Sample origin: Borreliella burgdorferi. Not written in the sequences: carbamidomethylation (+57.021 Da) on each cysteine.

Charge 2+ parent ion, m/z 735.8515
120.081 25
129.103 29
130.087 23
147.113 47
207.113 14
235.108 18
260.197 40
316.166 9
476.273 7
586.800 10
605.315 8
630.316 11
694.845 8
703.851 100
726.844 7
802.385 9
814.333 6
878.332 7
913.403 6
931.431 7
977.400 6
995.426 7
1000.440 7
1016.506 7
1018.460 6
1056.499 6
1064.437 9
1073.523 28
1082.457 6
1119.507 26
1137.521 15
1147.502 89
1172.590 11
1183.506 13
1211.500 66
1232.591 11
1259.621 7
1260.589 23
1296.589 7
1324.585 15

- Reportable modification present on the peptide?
  Yes; oxidation on M6.

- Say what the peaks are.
  y1+ at 147.113 | y2+ at 260.197 | y4+ at 476.273 | y5+ at 605.315 | y10+ at 1137.521 | b2+ at 235.108 | b9+ at 995.426 | b10+ at 1082.457 | b11+ at 1211.500 | b12+ at 1324.585 | y1-H2O+ at 129.103 | y1-NH3+ at 130.087 | y9-CH4SO+ at 1016.506 | y10-CH4SO+ at 1073.523 | y10-H2O+ at 1119.507 | y11-CH4SO+ at 1172.590 | y12-CH4SO+ at 1259.621 | b3-H2O+ at 316.166 | b8-CH4SO+ at 802.385 | b9-CH4SO+ at 931.431 | b10-CH4SO+ at 1018.460 | b11-CH4SO+ at 1147.502 | b12-CH4SO+ at 1260.589 | a2+ at 207.113 | a11+ at 1183.506 | a12+ at 1296.589 | prec-CH4SO++ at 703.851 | prec-H2O++ at 726.844 | imm(F) at 120.081

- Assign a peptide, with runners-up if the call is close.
  FSVGGM[Oxidation]RDESEIK [99%]

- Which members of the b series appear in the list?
  b2, b9, b10, b11 and b12.

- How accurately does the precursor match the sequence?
  The m/z calculates to 735.8483, so the error is +4.4 ppm.

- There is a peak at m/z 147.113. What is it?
  Peak m/z 147.113 -> y1+: the last residue (K), charge 1+.